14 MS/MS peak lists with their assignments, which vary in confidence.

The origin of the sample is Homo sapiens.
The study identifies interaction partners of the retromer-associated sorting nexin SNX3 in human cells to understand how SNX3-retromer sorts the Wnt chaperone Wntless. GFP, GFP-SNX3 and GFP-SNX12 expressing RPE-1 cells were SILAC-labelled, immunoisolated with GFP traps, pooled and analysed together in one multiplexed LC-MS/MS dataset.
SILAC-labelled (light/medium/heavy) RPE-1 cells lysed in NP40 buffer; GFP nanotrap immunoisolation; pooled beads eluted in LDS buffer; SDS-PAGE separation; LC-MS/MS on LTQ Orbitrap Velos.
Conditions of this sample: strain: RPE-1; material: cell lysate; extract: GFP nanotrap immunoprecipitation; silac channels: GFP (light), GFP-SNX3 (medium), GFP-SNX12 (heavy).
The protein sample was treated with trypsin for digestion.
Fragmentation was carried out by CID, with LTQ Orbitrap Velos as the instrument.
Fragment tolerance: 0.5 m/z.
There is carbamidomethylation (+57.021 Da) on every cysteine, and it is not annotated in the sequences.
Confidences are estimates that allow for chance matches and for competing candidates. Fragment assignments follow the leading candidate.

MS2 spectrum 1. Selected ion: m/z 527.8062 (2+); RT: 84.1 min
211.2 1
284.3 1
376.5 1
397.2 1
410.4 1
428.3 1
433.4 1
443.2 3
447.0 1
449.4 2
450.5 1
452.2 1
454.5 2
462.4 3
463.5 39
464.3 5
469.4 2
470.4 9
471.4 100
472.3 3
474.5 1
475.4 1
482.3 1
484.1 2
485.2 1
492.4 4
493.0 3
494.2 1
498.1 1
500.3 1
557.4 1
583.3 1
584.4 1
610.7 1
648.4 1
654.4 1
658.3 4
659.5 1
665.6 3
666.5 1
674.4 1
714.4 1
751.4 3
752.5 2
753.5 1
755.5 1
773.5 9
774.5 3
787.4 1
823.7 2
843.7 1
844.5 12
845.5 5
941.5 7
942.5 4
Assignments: 658.3 [y6]; 773.5 [y7 +D]; 844.5 [y8 +A]; 941.5 [y9 +P]; 471.4 [y9 2+]; 462.4 [y9-H2O 2+]; 774.5 [y7 13C]; 845.5 [y8 13C]; 942.5 [y9 13C]
Best match: IPADTFAALK[+8.0142]
Probability: 99%
Formula: C43[13C]6H79N9[15N]2O14 | Protein match: Ras GTPase-activating-like protein IQGAP1 (IQGAP1, P46940) | Residues: 232-241 | Order not shown by the fragments: T5-K10

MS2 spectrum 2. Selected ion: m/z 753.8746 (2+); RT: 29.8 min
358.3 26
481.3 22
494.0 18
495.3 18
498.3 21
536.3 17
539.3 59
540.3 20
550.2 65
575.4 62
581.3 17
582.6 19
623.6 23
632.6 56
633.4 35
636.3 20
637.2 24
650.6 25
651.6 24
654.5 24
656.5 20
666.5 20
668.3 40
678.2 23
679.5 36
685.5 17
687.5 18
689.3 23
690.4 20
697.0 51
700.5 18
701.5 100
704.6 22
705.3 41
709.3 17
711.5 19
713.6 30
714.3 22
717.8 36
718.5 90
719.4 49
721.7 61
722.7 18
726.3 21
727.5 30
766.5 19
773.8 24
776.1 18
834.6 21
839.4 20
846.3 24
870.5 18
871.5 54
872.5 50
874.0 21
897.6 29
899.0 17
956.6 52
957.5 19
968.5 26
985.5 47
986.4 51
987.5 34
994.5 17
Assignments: 539.3 [y5]; 668.3 [y6 +E]; 871.5 [y8 +K[+4.0251]A]; 986.4 [y9 +D]; 494.0 [y9 2+]; 575.4 [y10 2+ +Y]; 358.3 [b3 +LED]; 636.3 [b5 +YD]; 839.4 [b7 +K[+4.0251]A]; 968.5 [b8 +E]; 540.3 [y5 13C]; 987.5 [y9 13C]
Best match: LEDYDK[+4.0251]AETEASK[+4.0251]
Probability: 99%
Formula: C63H91[2H]8N15O27 | Protein match: Protein unc-45 homolog A (UNC45A, Q9H3U1) | Residues: 71-83 | Order not shown by the fragments: L1-D3, K6-A7, T9-K13

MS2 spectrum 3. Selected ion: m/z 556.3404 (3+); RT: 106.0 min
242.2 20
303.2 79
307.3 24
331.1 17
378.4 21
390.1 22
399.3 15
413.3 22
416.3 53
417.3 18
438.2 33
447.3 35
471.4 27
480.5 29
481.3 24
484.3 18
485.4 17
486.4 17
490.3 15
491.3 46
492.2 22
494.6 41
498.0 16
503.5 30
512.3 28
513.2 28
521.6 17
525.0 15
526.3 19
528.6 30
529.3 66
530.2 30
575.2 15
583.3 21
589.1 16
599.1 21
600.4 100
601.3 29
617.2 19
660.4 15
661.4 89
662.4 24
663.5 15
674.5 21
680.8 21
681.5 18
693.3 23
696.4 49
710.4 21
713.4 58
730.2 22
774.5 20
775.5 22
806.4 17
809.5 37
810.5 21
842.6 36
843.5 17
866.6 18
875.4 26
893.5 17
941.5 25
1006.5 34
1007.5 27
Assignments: 307.3 [y3 +VGK[+4.0251]]; 378.4 [y4 +A]; 491.3 [y5 +L]; 661.4 [y7 +IG]; 774.5 [y8 +L]; 693.3 [b6]; 806.4 [b7 +I]; 893.5 [b8 +S]; 447.3 [b8 2+]; 1006.5 [b9 +L]; 503.5 [b9 2+]; 589.1 [b11 2+ +IG]; 680.8 [b13 2+ +LA]; 438.2 [b8-H2O 2+]; 662.4 [y7 13C]; 1007.5 [b9 13C]
Best match: GK[+4.0251]TIECISLIGLAVGK[+4.0251]
Probability: 99%
Formula: C73H123[2H]8N19O22S | Protein match: Importin-5 (IPO5, O00410) | Residues: 555-570 | Order not shown by the fragments: G1-C6, I10-G11, V14-K16

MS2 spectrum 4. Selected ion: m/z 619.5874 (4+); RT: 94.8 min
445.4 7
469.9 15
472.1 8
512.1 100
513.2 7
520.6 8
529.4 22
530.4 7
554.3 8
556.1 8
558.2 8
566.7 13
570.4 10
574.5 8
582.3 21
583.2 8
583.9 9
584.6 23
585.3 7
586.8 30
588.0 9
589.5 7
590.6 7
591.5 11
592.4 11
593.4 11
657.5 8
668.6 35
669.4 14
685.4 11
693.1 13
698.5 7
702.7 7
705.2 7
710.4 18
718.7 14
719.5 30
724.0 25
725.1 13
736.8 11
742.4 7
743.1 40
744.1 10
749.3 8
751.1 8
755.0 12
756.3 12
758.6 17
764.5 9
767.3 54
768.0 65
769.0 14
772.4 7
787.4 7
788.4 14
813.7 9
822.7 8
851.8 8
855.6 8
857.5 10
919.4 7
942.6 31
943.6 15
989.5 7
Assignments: 445.4 [y3 +FLR[+10.0083]]; 582.3 [y4 +H]; 710.4 [y5 +Q]; 857.5 [y6 +F]; 529.4 [y8 2+ +AE]; 586.8 [y9 2+ +D]; 668.6 [y10 2+ +Y]; 718.7 [y11 2+ +T]; 767.3 [y12 2+ +P]; 512.1 [y12 3+]; 743.1 [y19 3+]; 788.4 [y20 3+ +K[+8.0142]]; 657.5 [b6]; 756.3 [b7 +V]; 813.7 [b8 +G]; 942.6 [b9 +E]; 472.1 [b9 2+]; 583.2 [y4 13C]; 943.6 [b9 13C]
Best match: IK[+8.0142]LK[+8.0142]GTVGEPTYDAEFQHFLR[+10.0083]
Probability: 99%
Formula: C95[13C]18H173N21[15N]8O32 | Protein match: Cytoplasmic dynein 1 heavy chain 1 (DYNC1H1, Q14204) | Residues: 3890-3910 | Order not shown by the fragments: L3-T6, A14-E15, F19-R21

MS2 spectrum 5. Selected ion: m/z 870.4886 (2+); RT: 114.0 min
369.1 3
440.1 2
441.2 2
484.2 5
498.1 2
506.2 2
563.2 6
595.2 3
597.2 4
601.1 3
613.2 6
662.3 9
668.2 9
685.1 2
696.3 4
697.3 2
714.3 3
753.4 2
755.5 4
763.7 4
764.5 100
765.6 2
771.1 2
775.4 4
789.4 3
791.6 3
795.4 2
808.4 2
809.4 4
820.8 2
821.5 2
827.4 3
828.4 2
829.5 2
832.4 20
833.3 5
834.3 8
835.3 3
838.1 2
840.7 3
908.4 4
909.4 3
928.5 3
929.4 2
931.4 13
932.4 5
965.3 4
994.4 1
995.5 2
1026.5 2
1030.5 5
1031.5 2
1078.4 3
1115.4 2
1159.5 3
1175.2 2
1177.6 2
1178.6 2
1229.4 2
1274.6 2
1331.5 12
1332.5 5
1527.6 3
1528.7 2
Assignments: 506.2 [y4]; 662.3 [y6 +VG]; 775.4 [y7 +I]; 832.4 [y8 +G]; 931.4 [y9 +V]; 1030.5 [y10 +V]; 1274.6 [y12 +DE]; 1331.5 [y13 +G]; 764.5 [y15 2+ +PV]; 820.8 [y16 2+ +L]; 809.4 [b8]; 908.4 [b9 +V]; 965.3 [b10 +G]; 1177.6 [b12 +IV]; 833.3 [y8 13C]; 909.4 [b9 13C]; 932.4 [y9 13C]; 1031.5 [y10 13C]; 1178.6 [b12 13C]; 1332.5 [y13 13C]
Best match: VLPVGDEVVGIVGYTSK[+8.0142]
Probability: 99%
Formula: C73[13C]6H130N16[15N]2O25 | Protein match: 5'-nucleotidase (NT5E, P21589) | Residues: 163-179 | Order not shown by the fragments: P3-V4, D6-E7, Y14-K17

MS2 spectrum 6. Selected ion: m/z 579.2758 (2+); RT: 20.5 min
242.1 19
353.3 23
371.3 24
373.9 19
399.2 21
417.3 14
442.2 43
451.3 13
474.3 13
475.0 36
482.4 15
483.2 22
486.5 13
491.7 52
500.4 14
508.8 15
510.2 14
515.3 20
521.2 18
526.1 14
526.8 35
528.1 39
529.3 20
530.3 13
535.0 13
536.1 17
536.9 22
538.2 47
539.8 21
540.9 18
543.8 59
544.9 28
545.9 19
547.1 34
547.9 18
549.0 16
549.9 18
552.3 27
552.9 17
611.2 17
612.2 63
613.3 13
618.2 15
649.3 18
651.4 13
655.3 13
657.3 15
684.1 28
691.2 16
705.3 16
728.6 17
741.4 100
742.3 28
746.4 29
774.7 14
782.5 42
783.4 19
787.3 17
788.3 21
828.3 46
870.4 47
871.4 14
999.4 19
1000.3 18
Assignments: 242.1 [y2 +SK[+8.0142]]; 371.3 [y3 +E]; 442.2 [y4 +A]; 741.4 [y7 +GEL]; 870.4 [y8 +E]; 999.4 [y9 +E]; 500.4 [y9 2+]; 417.3 [b4]; 474.3 [b5 +G]; 787.3 [b8 +ELA]; 399.2 [b4-H2O]; 742.3 [y7 13C]; 871.4 [y8 13C]
Best match: SAEEGELAESK[+8.0142]
Probability: 99%
Formula: C40[13C]6H76N10[15N]2O22 | Protein match: 182 kDa tankyrase-1-binding protein (TNKS1BP1, Q9C0C2) | Residues: 1666-1676 | Order not shown by the fragments: S1-A2, E6-L7, S10-K11

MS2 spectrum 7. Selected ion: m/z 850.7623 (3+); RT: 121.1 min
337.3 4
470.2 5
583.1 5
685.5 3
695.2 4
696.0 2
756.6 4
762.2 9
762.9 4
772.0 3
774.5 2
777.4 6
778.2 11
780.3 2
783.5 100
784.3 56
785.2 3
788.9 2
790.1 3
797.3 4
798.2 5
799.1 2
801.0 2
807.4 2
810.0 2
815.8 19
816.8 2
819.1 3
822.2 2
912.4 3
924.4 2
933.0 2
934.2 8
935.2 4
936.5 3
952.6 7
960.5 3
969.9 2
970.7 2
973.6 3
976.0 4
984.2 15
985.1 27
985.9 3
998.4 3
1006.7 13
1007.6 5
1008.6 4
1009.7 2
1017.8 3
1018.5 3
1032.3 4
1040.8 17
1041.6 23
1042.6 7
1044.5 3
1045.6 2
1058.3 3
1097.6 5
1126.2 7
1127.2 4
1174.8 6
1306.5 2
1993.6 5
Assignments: 337.3 [y2 +WK[+4.0251]]; 912.4 [y7]; 1044.5 [y8 +K[+4.0251]]; 934.2 [y15 2+]; 984.2 [y16 2+ +T]; 1097.6 [y18 2+ +LL]; 1126.2 [y19 2+ +G]; 1174.8 [y20 2+ +P]; 470.2 [b5]; 583.1 [b6 +L]; 798.2 [b8 +TN]; 933.0 [b17 2+]; 815.8 [y21-H2O 3+]; 780.3 [b8-H2O]; 783.5 [y6 or y20 3+]; 1040.8 [y17 2+ or b19-H2O 2+]; 799.1 [b8 13C]
Best match: SDPGLLTNTM[+15.9949]DVFVK[+4.0251]EPSFDWK[+4.0251]
Probability: 99%
Formula: C115H164[2H]8N26O37S | Protein match: DNA-dependent protein kinase catalytic subunit (PRKDC, P78527) | Residues: 3993-4014 | Order not shown by the fragments: S1-D2, T9-V14, E16-P17, S18-D20, W21-K22

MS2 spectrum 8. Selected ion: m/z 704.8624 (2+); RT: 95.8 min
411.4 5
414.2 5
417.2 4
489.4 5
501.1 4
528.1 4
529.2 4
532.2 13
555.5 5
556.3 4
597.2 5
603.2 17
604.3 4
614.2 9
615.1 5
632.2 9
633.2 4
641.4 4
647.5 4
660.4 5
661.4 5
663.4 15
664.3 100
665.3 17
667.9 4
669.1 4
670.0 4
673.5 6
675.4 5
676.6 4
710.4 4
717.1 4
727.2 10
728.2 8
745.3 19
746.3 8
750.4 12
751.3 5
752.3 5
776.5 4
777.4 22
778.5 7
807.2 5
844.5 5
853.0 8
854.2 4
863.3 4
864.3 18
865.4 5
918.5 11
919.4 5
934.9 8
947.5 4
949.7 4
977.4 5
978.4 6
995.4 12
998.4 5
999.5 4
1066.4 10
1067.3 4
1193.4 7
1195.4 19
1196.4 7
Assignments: 664.3 [y6]; 777.4 [y7 +I]; 947.5 [y9 +GL]; 632.2 [b6]; 745.3 [b7 +I]; 998.4 [b10 +PGV]; 501.1 [b5-H2O]; 614.2 [b6-H2O]; 633.2 [b6 13C]; 665.3 [y6 13C]; 746.3 [b7 13C]; 778.5 [y7 13C]
Best match: SQMDGLIPGVEPR[+10.0083]
Probability: 99%
Formula: C53[13C]6H99N13[15N]4O20S | Protein match: Nucleolar protein 58 (NOP58, Q9Y2X3) | Residues: 121-133 | Order not shown by the fragments: S1-D4, G5-L6, P8-V10, E11-R13

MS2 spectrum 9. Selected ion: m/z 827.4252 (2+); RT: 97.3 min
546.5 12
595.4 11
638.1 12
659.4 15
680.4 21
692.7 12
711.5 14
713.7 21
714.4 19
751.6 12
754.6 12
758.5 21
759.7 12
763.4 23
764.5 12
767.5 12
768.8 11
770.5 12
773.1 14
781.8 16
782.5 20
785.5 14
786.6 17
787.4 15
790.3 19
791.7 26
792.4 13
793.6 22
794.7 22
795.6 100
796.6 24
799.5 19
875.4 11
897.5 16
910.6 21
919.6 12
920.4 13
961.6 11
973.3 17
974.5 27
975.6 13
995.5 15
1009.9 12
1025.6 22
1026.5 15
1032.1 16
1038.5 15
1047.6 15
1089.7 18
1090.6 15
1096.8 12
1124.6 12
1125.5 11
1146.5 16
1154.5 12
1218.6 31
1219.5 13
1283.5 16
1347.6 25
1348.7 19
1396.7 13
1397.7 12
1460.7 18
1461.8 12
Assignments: 546.5 [y4]; 659.4 [y5 +L]; 758.5 [y6 +V]; 974.5 [y8 +SE]; 1089.7 [y9 +D]; 1218.6 [y10 +E]; 1347.6 [y11 +E]; 1460.7 [y12 +I]; 680.4 [b6]; 767.5 [b7 +S]; 995.5 [b9 +EV]; 975.6 [y8 13C]; 1219.5 [y10 13C]; 1348.7 [y11 13C]; 1461.8 [y12 13C]
Best match: GK[+8.0142]IEEDSEVLMM[+15.9949]IK[+8.0142]
Probability: 55%
Other candidates: GK[+8.0142]IEEDSEVLM[+15.9949]MIK[+8.0142] (confidence 40%)
The site of the modification is ambiguous.
Protein match: Protein CutA (CUTA, O60888) | Residues: 111-124

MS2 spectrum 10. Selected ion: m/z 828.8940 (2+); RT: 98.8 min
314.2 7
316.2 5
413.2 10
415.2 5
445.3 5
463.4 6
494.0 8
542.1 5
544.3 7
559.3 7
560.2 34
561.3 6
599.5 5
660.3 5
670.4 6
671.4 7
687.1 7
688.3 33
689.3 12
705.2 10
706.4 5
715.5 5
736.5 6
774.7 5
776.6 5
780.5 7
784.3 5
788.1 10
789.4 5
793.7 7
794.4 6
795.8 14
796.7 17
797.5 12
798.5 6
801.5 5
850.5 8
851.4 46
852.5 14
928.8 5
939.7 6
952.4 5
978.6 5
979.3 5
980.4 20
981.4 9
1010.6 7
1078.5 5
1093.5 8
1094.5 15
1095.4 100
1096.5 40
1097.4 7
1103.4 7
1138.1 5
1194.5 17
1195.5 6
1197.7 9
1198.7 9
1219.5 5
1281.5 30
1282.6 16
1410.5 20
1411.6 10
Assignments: 314.2 [y2 +ER[+10.0083]]; 413.2 [y3 +V]; 560.2 [y4 +F]; 688.3 [y5 +Q]; 851.4 [y6 +Y]; 980.4 [y7 +E]; 1095.4 [y8 +D]; 1194.5 [y9 +V]; 1281.5 [y10 +S]; 1410.5 [y11 +E]; 1097.4 [b9]; 671.4 [y5-NH3]; 1078.5 [y8-NH3]; 445.3 [b4-H2O]; 544.3 [b5-H2O]; 952.4 [b8-NH3]; 561.3 [y4 13C]; 689.3 [y5 13C]; 852.5 [y6 13C]; 981.4 [y7 13C]; 1096.5 [y8 13C]; 1195.5 [y9 13C]; 1282.6 [y10 13C]; 1411.6 [y11 13C]
Best match: FVESVDEYQFVER[+10.0083]
Probability: 99%
Formula: C69[13C]6H107N13[15N]4O25 | Protein match: Large ribosomal subunit protein mL49 (MRPL49, Q13405) | Residues: 38-50 | Order not shown by the fragments: F1-V2, E12-R13

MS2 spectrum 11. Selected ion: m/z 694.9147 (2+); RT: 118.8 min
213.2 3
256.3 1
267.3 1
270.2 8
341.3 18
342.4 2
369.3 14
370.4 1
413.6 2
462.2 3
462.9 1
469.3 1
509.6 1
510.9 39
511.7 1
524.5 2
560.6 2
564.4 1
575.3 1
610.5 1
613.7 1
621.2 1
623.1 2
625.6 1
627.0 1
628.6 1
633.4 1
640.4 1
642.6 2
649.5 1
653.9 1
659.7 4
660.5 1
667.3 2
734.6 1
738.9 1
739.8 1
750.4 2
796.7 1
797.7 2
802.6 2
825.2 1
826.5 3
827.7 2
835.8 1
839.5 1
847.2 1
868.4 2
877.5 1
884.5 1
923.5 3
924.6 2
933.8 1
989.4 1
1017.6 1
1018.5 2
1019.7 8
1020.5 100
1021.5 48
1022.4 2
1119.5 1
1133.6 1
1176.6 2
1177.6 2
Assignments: 826.5 [y6]; 413.6 [y6 2+]; 923.5 [y7 +P]; 462.2 [y7 2+]; 1020.5 [y8 +P]; 510.9 [y8 2+]; 1176.6 [y10 +GV]; 213.2 [b2 +VL]; 270.2 [b3 +G]; 369.3 [b4 +V]; 642.6 [b7-H2O]; 341.3 [y2 or a4]; 370.4 [b4 13C]; 924.6 [y7 13C]; 1021.5 [y8 13C]
Best match: VLGVPPPQIFWK[+8.0142]
Probability: 99%
Formula: C64[13C]6H105N13[15N]2O14 | Protein match: Palladin (PALLD, Q8WX93) | Residues: 1257-1268 | Order not shown by the fragments: V1-L2, P7-K12

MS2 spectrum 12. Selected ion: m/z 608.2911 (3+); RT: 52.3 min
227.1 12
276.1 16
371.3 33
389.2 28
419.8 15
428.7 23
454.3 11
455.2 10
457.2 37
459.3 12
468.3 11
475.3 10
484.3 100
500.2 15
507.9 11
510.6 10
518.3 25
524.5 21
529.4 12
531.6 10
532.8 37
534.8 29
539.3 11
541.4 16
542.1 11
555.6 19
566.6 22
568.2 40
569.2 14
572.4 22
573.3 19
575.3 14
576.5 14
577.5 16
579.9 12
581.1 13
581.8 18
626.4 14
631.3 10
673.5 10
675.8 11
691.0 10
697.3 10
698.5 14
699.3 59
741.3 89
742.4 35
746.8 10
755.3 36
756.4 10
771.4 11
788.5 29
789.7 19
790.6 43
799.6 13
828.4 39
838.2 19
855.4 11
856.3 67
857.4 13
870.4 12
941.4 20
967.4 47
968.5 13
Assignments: 741.3 [y7]; 371.3 [y7 2+]; 870.4 [y8 +E]; 967.4 [y9 +P]; 484.3 [y9 2+]; 534.8 [y10 2+ +T]; 539.3 [b5]; 755.3 [b7 +SE]; 856.3 [b8 +T]; 428.7 [b8 2+]; 699.3 [b13 2+]; 799.6 [b15 2+ +AE]; 532.8 [b10-H2O 2+]; 626.4 [b6 or y6-H2O]; 742.4 [y7 13C]; 756.4 [b7 13C]; 857.4 [b8 13C]; 968.5 [y9 13C]
Best match: R[+10.0083]EADGSETPEPFAAEAK[+8.0142]
Probability: 99%
Formula: C64[13C]12H117N15[15N]6O30 | Protein match: Staphylococcal nuclease domain-containing protein 1 (SND1, Q7KZF4) | Residues: 233-249 | Order not shown by the fragments: R1-G5, S6-E7, P11-A13, A14-E15, A16-K17

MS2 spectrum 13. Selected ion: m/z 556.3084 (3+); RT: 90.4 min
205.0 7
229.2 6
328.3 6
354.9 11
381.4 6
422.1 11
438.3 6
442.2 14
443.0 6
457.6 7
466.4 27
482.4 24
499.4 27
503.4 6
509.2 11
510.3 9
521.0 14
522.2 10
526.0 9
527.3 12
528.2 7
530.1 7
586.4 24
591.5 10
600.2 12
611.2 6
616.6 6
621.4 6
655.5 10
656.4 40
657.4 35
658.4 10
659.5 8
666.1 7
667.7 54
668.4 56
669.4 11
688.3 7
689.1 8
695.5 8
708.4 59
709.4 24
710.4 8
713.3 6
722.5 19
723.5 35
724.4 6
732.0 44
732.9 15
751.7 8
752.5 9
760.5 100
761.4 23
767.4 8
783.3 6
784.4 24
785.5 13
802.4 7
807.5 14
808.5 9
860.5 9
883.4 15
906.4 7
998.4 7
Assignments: 611.2 [y5]; 708.4 [y6 +P]; 354.9 [y6 2+]; 807.5 [y7 +V]; 906.4 [y8 +V]; 586.4 [y11 2+ +AGH]; 667.7 [y12 2+ +Y]; 732.0 [y13 2+ +Q]; 760.5 [y14 2+ +G]; 205.0 [b2 +FG]; 381.4 [b7 2+]; 860.5 [b8 +V]; 709.4 [y6 13C]; 808.5 [y7 13C]
Best match: FGQYAGHVVPTILEK[+8.0142]
Probability: 99%
Formula: C72[13C]6H119N17[15N]2O21 | Protein match: Cytoskeleton-associated protein 5 (CKAP5, Q14008) | Residues: 355-369 | Order not shown by the fragments: A5-H7, T11-K15

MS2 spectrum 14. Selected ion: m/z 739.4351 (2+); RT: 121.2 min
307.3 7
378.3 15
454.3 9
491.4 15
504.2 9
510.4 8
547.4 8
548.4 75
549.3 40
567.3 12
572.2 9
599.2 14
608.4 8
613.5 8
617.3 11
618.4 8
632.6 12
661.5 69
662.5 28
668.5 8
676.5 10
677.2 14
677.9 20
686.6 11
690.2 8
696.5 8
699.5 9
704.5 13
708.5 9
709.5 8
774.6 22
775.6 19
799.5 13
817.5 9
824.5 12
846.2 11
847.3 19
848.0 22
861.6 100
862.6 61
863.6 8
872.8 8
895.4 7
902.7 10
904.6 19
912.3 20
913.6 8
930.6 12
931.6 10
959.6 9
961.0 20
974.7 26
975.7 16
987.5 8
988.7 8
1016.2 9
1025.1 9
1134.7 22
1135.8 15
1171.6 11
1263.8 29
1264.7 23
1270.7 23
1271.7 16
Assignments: 307.3 [y3 +VGK[+4.0251]]; 378.3 [y4 +A]; 491.4 [y5 +L]; 548.4 [y6 +G]; 661.5 [y7 +I]; 774.6 [y8 +L]; 861.6 [y9 +S]; 974.7 [y10 +I]; 1134.7 [y11 +C]; 1263.8 [y12 +E]; 632.6 [y12 2+]; 504.2 [b4]; 617.3 [b5 +I]; 704.5 [b6 +S]; 817.5 [b7 +L]; 930.6 [b8 +I]; 987.5 [b9 +G]; 1171.6 [b11 +LA]; 1270.7 [b12 +V]; 799.5 [b7-H2O]; 959.6 [a9]; 662.5 [y7 13C]; 862.6 [y9 13C]; 975.7 [y10 13C]; 1135.8 [y11 13C]; 1264.7 [y12 13C]; 1271.7 [b12 13C]
Best match: TIECISLIGLAVGK[+4.0251]
Probability: 99%
Formula: C65H112[2H]4N16O20S | Protein match: Importin-5 (IPO5, O00410) | Residues: 557-570 | Order not shown by the fragments: T1-I2, G13-K14